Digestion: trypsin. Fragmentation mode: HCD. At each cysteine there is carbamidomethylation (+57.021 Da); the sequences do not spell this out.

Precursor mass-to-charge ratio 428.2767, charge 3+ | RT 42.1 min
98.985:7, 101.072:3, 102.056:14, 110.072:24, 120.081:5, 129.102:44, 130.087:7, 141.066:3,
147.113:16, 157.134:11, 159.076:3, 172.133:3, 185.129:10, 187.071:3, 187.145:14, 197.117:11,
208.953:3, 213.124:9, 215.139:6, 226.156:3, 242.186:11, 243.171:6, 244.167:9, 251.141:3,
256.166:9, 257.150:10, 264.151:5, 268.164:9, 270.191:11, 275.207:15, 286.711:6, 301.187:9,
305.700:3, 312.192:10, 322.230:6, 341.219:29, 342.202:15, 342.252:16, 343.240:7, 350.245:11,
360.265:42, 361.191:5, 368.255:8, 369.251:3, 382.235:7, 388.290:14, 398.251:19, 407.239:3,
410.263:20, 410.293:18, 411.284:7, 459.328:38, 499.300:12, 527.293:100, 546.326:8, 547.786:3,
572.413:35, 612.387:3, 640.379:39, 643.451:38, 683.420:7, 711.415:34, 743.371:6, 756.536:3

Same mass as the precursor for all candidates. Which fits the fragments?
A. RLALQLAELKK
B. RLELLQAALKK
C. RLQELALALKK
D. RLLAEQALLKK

Pick C, RLQELALALKK. Matched fragment ions of the b and y series: 4 for A, 5 for B, 15 for C and 7 for D.

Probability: 90%
Ion assignments: 101.072 immonium Q | 102.056 immonium E | 129.102 y1-H2O | 130.087 y1-NH3 | 147.113 y1 | 157.134 internal LA-CO | 185.129 internal LA | 242.186 internal LK | 256.166 internal ALA | 264.151 b4^2 | 270.191 b2 | 275.207 y2 | 286.711 y5^2 | 322.230 y6^2 | 369.251 internal LALA | 388.290 y3 | 398.251 b3 | 459.328 y4 | 499.300 a4 | 527.293 b4 | 572.413 y5 | 612.387 a5 | 640.379 b5 | 643.451 y6 | 683.420 a6 | 711.415 b6 | 756.536 y7